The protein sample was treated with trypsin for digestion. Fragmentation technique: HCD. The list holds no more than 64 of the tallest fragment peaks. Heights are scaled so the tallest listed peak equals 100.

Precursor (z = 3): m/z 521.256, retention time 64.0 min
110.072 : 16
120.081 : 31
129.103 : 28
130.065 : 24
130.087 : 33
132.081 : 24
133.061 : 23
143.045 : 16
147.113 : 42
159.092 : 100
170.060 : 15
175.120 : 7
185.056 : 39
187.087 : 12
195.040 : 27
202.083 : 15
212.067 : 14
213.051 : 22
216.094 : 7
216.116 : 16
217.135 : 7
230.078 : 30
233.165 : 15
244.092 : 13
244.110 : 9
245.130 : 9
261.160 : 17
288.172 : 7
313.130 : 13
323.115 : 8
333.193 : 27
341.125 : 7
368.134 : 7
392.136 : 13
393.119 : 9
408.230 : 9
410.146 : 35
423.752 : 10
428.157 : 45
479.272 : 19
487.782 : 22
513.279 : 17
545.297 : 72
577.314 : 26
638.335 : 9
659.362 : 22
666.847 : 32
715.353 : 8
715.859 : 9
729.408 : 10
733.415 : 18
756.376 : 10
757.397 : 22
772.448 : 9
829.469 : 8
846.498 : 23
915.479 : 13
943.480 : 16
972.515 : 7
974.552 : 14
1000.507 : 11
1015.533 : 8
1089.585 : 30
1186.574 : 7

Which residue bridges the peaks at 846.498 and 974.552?
With a residue mass of 128.059, glutamine (Q) matches the gap of 128.054.

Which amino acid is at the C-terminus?
Lysine [K].

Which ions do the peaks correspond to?
y1 +K = 147.113 | y2 +W = 333.193 | y4 +PF = 577.314 | y5 +R = 733.415 | y6 +L = 846.498 | y6²⁺ = 423.752 | y7 +Q = 974.552 | y7²⁺ = 487.782 | y8 +D = 1089.585 | y8²⁺ = 545.297 | y9²⁺ +W = 638.335 | y10²⁺ +G = 666.847 | b2 +DN = 230.078 | y1-H2O = 129.103 | y1-NH3 = 130.087 | y6-NH3 = 829.469 | y7-NH3²⁺ = 479.272 | y11-NH3²⁺ = 715.353 | b2-H2O = 212.067 | b2-NH3 = 213.051 | a2 = 202.083 | int GW-CO = 216.116 | int PF-CO = 217.135 | int DQ = 244.092 | int GW = 244.110 | int PF = 245.130 | int DQLR = 513.279 | F immonium = 120.081 | W immonium = 159.092 | y11-NH3²⁺ 13C = 715.859

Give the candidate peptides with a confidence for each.
DNGWDQLRPFWK, 99%

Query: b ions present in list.
b2.